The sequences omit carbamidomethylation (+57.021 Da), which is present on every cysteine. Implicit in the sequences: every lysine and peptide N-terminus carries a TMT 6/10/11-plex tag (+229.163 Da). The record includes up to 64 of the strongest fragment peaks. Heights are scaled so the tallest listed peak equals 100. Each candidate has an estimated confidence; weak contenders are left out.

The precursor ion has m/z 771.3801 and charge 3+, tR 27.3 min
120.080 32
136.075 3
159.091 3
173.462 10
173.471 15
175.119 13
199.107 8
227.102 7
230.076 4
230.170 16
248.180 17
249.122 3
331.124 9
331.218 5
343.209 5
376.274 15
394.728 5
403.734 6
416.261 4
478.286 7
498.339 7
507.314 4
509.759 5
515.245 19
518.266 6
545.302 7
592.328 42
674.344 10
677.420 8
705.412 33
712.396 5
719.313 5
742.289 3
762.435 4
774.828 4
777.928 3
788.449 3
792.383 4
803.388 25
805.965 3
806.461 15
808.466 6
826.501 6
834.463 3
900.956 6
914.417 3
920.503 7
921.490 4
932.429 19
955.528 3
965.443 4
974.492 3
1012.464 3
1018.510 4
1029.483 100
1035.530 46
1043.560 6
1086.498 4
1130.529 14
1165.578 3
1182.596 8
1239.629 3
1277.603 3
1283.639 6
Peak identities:
* 120.080 = Imm-F
* 175.119 = y1
* 199.107 = internal-TP
* 227.102 = internal-PE
* 230.076 = internal-ND
* 230.170 = intact tag
* 249.122 = internal-FT
* 331.124 = internal-TND
* 331.218 = b1
* 416.261 = y3
* 478.286 = b2
* 515.245 = y8++
* 545.302 = y4
* 592.328 = b3
* 674.344 = y5
* 677.420 = a4
* 705.412 = b4
* 742.289 = internal-PEEEEQ
* 788.449 = b5-H2O
* 803.388 = y6
* 806.461 = b5
* 914.417 = y7-H2O
* 920.503 = b6
* 932.429 = y7
* 1012.464 = y8-NH3
* 1018.510 = b7-NH3
* 1029.483 = y8
* 1035.530 = b7
* 1130.529 = y9
* 1165.578 = b8-NH3
* 1182.596 = b8
* 1277.603 = y10
* 1283.639 = b9
First choice: TFNITNDFTPEEEEQIR
Probability: 99%
Modifications: only the fixed ones; Molecular formula: C98[13C]4H155N24[15N]O36; Mass error: +0.6 ppm; Cleavages seen: 15 of 16; From protein: E3 ubiquitin ligase complex SCF subunit (CTHT_0027110, G0S6W5); Residues: 143-159; Precursor neutral mass: 2311.118 Da; Order not fixed by the main ion series: Q15-I16

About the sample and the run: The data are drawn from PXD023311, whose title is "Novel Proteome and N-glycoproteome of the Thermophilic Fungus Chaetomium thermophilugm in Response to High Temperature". Sample species: Thermochaetoides thermophila. The proteins were cleaved with trypsin. MS/MS on Q Exactive Plus, fragmentation by HCD.